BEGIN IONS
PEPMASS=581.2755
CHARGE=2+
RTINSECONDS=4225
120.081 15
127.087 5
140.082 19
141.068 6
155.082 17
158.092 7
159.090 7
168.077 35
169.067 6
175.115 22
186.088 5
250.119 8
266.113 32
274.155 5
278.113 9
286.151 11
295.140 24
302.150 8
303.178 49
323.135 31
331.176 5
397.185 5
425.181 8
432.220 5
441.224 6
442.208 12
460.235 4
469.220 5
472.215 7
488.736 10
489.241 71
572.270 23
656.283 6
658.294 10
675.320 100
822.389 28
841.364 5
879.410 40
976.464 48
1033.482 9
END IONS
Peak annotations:
303.178: y2 +QR
432.220: y3 +E
489.241: y4 +G
675.320: y5 +W
822.389: y6 +F
879.410: y7 +G
976.464: y8 +P
488.736: y8(2+)
1033.482: y9 +G
186.088: b2 +QG
286.151: y2-17
472.215: y4-17
658.294: y5-17
168.077: b2-18
266.113: b3-17
323.135: b4-17
469.220: b5-18
656.283: b6-17
841.364: b8-18
158.092: a2
572.270: prec-18(2+)
127.087: int. GP-28
155.082: int. GP
302.150: int. PGF
120.081: imm F
159.090: imm W
Proposed sequence: QGPGFWGEQR
Confidence: almost certain, 99%
Modified residues: none | Formula: C52H72N16O15 | Explained intensity: 81% | Bond coverage: 8 of 9 | Measured neutral mass: 1160.536 Da | Cleavage: one end was not made by the enzyme

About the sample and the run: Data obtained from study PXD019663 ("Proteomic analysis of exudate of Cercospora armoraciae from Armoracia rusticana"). The sample was obtained from Cercospora armoraciae. The sample: material: hyphal exudate droplets; medium: potato dextrose agar; time: 20 days growth. The peptides come from proteins digested with trypsin. For these measurements the instrument was Orbitrap Fusion Lumos.